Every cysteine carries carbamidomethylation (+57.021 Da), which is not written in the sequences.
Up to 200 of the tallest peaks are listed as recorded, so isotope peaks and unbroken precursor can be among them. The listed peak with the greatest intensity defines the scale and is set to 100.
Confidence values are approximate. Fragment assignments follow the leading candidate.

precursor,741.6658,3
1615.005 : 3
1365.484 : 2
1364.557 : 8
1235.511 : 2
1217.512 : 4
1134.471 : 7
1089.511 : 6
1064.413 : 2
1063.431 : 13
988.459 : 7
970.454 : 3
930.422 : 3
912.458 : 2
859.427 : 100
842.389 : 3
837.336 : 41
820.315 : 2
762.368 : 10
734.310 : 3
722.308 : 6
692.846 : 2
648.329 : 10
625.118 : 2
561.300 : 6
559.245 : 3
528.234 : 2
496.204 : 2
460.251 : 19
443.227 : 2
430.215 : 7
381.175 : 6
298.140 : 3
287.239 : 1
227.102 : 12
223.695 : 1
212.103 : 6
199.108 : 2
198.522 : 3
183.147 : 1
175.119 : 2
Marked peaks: 175.119 = y1 +R; 460.251 = y4 +PST; 561.300 = y5 +T; 648.329 = y6 +S; 762.368 = y7 +N; 859.427 = y8 +P; 430.215 = y8 2+; 988.459 = y9 +E; 1089.511 = y10 +T; 559.245 = b5; 722.308 = b6 +Y; 837.336 = b7 +D; 1063.431 = b9 +PE; 1134.471 = b10 +A; 1235.511 = b11 +T; 1364.557 = b12 +E; 443.227 = y4-NH3; 842.389 = y8-NH3; 970.454 = y9-H2O; 820.315 = b7-NH3; 1217.512 = b11-H2O; 199.108 = TP internal; 212.103 = PN internal; 227.102 = PE internal; 298.140 = PEA internal
Call: KNNSDYDPEATEPNSTPSTR 0.99
Modifications: none | Calculated monoisotopic mass: 2221.9723 Da | Backbone bonds with an ion: 12 of 19 | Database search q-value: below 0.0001 | Taxon: Sordaria macrospora | Precursor neutral mass: 2221.976 Da | Residues the ladder does not order: K1-D5, P8-E9, P17-T19

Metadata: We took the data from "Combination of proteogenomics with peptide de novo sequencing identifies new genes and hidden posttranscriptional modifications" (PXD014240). Derived from Sordaria macrospora. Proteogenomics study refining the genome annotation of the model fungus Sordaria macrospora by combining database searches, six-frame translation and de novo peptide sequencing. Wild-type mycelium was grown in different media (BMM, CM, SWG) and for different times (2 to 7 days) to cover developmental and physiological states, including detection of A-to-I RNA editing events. Recorded for this sample: strain: R19027 (wild type); genotype: wild type; genome: PRJNA391581; material: mycelium; time: 7 days; medium: BMM liquid medium; method: trypsin digestion, pH 8. Digestion: trypsin.